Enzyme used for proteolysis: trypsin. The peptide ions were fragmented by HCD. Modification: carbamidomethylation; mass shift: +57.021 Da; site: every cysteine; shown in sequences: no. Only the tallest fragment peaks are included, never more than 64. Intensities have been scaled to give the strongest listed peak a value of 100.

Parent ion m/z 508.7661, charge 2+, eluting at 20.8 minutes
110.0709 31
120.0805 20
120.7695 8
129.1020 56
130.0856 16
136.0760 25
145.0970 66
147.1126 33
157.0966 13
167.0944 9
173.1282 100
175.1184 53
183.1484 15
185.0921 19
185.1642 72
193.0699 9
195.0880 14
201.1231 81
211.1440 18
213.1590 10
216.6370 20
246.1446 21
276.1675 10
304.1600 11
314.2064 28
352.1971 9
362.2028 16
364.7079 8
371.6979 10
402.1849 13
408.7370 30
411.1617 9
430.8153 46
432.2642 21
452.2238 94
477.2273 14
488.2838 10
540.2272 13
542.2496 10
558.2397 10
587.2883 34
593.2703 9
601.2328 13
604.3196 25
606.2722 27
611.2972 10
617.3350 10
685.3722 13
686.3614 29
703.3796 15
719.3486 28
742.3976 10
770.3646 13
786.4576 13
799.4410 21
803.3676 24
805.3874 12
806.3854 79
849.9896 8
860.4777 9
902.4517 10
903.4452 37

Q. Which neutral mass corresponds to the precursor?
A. 1015.518 Da, the result of (m/z minus 1.00728) times 2.

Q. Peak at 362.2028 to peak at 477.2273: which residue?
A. Gap: 115.0245 | Match: aspartate (D) | Residue mass: 115.0269

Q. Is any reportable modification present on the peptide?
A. No, none.

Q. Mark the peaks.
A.
y1 147.1126
y3 362.2028
y4 477.2273
y5 606.2722
y6 719.3486
y7 806.3854
y8 903.4452
y8++ 452.2238
b2 211.1440
y1-H2O 129.1020
y1-NH3 130.0856
a2 183.1484
int PSIED 542.2496

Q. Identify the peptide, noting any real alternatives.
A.
* IPSIEDSQK: firm